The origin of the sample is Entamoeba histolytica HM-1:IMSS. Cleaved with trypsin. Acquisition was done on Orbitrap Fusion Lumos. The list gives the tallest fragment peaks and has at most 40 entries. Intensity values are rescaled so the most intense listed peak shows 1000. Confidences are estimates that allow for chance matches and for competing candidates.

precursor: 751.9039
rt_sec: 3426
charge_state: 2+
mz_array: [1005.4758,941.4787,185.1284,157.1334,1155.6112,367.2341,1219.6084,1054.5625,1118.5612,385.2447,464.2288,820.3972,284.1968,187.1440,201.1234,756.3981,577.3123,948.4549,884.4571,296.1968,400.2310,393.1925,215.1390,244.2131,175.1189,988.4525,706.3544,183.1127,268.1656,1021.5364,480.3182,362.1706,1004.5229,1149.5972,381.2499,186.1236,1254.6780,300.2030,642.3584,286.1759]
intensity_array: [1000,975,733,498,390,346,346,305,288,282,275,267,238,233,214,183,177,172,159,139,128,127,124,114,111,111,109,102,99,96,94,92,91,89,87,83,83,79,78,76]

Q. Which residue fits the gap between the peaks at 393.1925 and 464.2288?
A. The observed gap, 71.0363, agrees with the residue mass of alanine (A), 71.0371.

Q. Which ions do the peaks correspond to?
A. 175.1189 [y1 +R] | 393.1925 [y3 +AM[Oxidation]] | 464.2288 [y4 +A] | 577.3123 [y5 +I] | 706.3544 [y6 +E] | 820.3972 [y7 +N] | 948.4549 [y8 +Q] | 1005.4758 [y9 +G] | 1118.5612 [y10 +L] | 1219.6084 [y11 +T] | 185.1284 [b2 +AL] | 284.1968 [b3 +V] | 385.2447 [b4 +T] | 400.2310 [y4-CH4SO] | 642.3584 [y6-CH4SO] | 756.3981 [y7-CH4SO] | 884.4571 [y8-CH4SO] | 941.4787 [y9-CH4SO] | 988.4525 [y9-NH3] | 1054.5625 [y10-CH4SO] | 1155.6112 [y11-CH4SO] | 1254.6780 [y12-CH4SO] | 367.2341 [b4-H2O] | 480.3182 [b5-H2O] | 157.1334 [a2] | 183.1127 [internal VT-H2O] | 187.1440 [internal TL-CO] | 201.1234 [internal VT] | 215.1390 [internal TL]

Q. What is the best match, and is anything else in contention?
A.
1. ALVTLGQNEIAAM[Oxidation]R (0.99)

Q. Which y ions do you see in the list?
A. y1, y3, y4, y5, y6, y7, y8, y9, y10 and y11.

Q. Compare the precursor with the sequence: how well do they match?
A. The theoretical value, m/z 751.9034, yields a relative error of +0.7 ppm.